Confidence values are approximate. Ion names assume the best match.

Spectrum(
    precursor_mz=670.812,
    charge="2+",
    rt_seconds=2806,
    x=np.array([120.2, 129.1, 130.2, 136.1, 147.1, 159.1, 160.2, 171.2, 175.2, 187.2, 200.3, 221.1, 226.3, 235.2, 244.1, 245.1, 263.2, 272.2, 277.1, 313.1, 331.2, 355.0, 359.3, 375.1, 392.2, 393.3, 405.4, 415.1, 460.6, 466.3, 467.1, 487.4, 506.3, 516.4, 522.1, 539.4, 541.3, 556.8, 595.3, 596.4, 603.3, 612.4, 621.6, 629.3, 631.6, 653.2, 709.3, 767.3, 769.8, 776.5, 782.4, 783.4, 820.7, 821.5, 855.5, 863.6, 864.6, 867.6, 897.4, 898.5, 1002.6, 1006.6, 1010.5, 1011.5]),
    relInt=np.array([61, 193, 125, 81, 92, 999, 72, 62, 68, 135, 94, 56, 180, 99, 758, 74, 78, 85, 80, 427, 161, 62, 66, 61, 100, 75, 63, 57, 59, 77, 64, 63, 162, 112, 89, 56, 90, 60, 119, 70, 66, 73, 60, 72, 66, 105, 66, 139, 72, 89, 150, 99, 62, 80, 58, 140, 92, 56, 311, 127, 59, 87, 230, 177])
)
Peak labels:
147.1 y1
187.2 b2
244.1 b3
359.3 b4
506.3 b5
1006.6 b10
129.1 y1-H2O
226.3 b3-H2O
159.1 a2
331.2 a4
120.2 immonium F
Putative IDs:
1. EGGDFVAAC(cam)VSTK (98%)
Modified residues: carbamidomethylation on C9
Elemental formula: C56H89N15O21S
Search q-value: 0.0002
Observed mass: 1339.609 Da
Residues whose order the peaks leave open: E1-G2, V6-V10, S11-T12

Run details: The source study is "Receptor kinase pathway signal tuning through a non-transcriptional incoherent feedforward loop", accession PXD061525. Species sampled: Arabidopsis thaliana. The digestion used trypsin. Spectra were acquired on Orbitrap Fusion. MS2 resolution: low (0.5 m/z tolerance).